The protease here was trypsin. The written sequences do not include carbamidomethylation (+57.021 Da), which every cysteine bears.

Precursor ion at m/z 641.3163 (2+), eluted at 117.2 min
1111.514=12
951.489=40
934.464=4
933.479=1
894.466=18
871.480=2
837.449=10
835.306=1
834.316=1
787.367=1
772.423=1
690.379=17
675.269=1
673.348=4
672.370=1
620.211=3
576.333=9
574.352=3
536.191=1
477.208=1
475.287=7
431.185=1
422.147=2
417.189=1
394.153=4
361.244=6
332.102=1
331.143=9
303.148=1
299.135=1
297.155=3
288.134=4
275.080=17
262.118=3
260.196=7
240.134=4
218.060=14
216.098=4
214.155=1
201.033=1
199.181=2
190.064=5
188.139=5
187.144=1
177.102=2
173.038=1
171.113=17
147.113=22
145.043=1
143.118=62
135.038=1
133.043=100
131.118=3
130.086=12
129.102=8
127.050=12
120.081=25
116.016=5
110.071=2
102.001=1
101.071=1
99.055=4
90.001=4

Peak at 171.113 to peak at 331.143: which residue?
Subtraction gives 160.030, which matches the residue mass of cysteine (C) with carbamidomethylation (160.031).

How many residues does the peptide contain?
Length: 12 residues.

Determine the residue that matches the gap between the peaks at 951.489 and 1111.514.
The spacing comes out at 160.025. That corresponds to cysteine (C) with carbamidomethylation, residue mass 160.031.

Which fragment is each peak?
  147.11 y1+ +K
  260.20 y2+ +I
  361.24 y3+ +T
  475.29 y4+ +N
  576.33 y5+ +T
  690.38 y6+ +N
  837.45 y7+ +F
  894.47 y8+ +G
  951.49 y9+ +G
  1111.51 y10+ +C
  171.11 b2+ +GL
  331.14 b3+ +C
  129.10 y1-H2O+
  130.09 y1-NH3+
  672.37 y6-H2O+
  673.35 y6-NH3+
  933.48 y9-H2O+
  934.46 y9-NH3+
  143.12 a2+
  303.15 a3+
  190.06 CG-CO internal
  216.10 NT internal
  218.06 CG internal
  262.12 FN internal
  275.08 CGG internal
  422.15 CGGF internal
  431.19 NTNT internal
  477.21 FNTN internal
  120.08 F immonium
  133.04 C(cam) immonium

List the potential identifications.
GLCGGFNTNTIK
How sure: confident

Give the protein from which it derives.
ATP synthase gamma chain (atpG, P56082, Helicobacter pylori), residues 94 to 105.